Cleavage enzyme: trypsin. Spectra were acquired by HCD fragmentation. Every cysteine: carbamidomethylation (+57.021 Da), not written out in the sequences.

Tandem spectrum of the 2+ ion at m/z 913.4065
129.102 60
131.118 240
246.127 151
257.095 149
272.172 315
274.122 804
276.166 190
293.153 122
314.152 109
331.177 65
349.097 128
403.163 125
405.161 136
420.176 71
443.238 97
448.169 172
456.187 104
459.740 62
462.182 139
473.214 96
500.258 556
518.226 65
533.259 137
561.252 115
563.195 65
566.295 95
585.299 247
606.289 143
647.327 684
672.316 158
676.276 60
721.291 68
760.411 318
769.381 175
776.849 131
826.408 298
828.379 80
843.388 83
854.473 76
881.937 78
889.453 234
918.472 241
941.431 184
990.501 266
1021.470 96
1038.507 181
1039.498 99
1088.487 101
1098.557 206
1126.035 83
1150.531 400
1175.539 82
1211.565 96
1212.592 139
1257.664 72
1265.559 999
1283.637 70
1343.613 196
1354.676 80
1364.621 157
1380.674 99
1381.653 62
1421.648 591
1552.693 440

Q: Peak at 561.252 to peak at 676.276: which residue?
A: It works out to 115.024, which fits aspartate (D) (residue mass 115.027).

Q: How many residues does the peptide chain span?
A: Residue count: 16.

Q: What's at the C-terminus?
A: Arginine [R].

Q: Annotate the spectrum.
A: 272.17 y2; 443.24 y4; 500.26 y5; 647.33 y6; 760.41 y7; 889.45 y8; 990.50 y9; 1150.53 y10; 1265.56 y11; 1364.62 y12; 1421.65 y13; 1552.69 y14; 776.85 y14^2; 274.12 b2; 405.16 b3; 462.18 b4; 561.25 b5; 676.28 b6; 246.13 a2; 533.26 a5; 349.10 internal CMG; 403.16 internal MGVD; 448.17 internal CMGV

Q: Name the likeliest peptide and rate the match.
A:
  LCMGVDCTEIFGGNPR [near certain]

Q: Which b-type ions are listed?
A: b2, b3, b4, b5 and b6.